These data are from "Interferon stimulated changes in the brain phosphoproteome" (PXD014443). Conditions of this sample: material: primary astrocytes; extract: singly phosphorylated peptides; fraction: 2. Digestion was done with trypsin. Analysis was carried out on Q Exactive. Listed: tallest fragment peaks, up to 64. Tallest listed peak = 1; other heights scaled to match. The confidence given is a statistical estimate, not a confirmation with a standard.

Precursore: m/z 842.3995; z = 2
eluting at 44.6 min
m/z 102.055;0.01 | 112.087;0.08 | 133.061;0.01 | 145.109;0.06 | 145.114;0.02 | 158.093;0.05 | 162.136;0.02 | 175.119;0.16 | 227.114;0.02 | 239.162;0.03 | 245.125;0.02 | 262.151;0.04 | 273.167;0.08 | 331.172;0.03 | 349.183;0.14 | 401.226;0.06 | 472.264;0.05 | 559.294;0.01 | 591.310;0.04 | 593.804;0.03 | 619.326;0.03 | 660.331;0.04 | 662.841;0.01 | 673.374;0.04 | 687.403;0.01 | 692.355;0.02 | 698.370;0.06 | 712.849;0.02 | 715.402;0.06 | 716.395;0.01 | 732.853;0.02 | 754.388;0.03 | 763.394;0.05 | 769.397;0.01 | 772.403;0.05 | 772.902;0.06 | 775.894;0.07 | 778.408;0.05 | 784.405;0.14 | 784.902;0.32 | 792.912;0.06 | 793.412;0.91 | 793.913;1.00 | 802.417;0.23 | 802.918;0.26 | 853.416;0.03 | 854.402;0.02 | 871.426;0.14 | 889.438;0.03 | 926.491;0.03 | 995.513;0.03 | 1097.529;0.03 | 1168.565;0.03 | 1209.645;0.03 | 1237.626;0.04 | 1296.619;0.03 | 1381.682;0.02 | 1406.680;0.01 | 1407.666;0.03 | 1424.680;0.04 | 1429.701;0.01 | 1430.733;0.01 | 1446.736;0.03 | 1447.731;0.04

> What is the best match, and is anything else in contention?
[+144.1021]-QQASRPNS[+79.9663]LESSR
Match confidence: 99%

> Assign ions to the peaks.
  102.055 imm. E
  112.087 imm. R-NH3
  145.109 cleaved tag
  158.093 y1-NH3
  175.119 y1
  245.125 y2-NH3
  262.151 y2
  273.167 b1
  331.172 y3-H2O
  349.183 y3
  401.226 b2
  472.264 b3
  559.294 b4
  591.310 y5
  619.326 b10-H3PO4++
  660.331 y6-H3PO4
  662.841 b11-H3PO4++
  687.403 a5
  698.370 b5-NH3
  715.402 b5
  793.412 precursor-H3PO4++
  793.913 precursor-H3PO4++ M+1
  871.426 y8-H3PO4
  926.491 b7
  995.513 b8-H3PO4

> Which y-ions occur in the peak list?
y1, y2, y3 and y5.

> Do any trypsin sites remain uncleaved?
Count: 0.

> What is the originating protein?
Protein Daple (Ccdc88c, Q6VGS5), residues 1556 to 1568; the same sequence is also encoded elsewhere (other genes: 1).

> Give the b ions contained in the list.
b1, b2, b3, b4, b5 and b7.